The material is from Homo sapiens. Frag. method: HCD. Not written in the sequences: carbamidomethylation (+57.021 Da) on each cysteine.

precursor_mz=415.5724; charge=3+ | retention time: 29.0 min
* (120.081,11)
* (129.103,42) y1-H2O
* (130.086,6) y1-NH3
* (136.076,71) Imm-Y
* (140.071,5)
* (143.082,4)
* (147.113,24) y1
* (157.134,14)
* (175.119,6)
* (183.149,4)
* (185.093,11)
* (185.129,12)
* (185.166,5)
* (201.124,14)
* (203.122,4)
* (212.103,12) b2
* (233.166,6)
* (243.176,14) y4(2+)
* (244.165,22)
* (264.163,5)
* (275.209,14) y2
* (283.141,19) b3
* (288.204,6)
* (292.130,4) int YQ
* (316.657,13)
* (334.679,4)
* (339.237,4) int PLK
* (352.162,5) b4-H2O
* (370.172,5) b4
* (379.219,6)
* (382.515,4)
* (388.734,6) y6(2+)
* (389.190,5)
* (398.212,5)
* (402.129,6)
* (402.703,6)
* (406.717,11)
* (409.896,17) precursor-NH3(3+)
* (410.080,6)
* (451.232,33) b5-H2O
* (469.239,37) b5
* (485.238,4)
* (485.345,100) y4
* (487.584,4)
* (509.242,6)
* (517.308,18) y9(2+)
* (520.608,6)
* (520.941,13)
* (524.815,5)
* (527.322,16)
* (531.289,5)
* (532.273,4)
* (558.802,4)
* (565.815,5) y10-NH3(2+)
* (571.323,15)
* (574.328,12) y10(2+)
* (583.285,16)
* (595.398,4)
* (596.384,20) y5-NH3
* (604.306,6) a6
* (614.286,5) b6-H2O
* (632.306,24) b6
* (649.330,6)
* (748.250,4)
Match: PNASVYQPLKK
Confidence: 0.99
Alternative assignments: none found
Elemental formula: C57H93N15O16 | Calculated monoisotopic mass: 1243.6925 Da | Mass error: +2.3 ppm | Matched intensity: 62% | Cleavages seen: 9 of 10 | From protein: Macoilin (MACO1, Q8N5G2) | Species: Homo sapiens | Precursor neutral mass: 1243.695 Da | Order not fixed by the main ion series: P8-L9